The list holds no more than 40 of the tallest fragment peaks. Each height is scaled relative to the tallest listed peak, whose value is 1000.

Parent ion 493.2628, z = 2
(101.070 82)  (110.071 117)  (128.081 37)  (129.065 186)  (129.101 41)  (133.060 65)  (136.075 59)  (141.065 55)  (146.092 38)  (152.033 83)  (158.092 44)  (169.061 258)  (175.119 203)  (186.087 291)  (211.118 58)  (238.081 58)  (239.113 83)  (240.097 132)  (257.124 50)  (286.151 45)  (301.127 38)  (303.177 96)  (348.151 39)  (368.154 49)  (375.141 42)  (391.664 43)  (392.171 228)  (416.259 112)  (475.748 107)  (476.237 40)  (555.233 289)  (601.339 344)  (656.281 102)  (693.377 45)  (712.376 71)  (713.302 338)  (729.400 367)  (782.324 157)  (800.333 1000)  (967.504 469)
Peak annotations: y1 = 175.119; y2 = 303.177; y3 = 416.259; y5 = 601.339; y6 = 729.400; b2 = 257.124; y1-NH3 = 158.092; y2-NH3 = 286.151; y6-NH3 = 712.376; b2-H2O = 239.113; b2-NH3 = 240.097; b3-NH3 = 368.154; a1 = 101.070
Putative peptide: QQQGQLQR - 99%
PTMs: none
Calculated monoisotopic mass: 984.5101 Da
Bonds covered: 5 of 7
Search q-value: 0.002
Neutral mass: 984.511 Da
Residues whose order the peaks leave open: G4-Q5

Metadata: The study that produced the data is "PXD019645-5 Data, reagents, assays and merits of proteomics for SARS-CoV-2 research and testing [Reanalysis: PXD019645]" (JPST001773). For digestion, trypsin was used. Instrument: Orbitrap Fusion Lumos.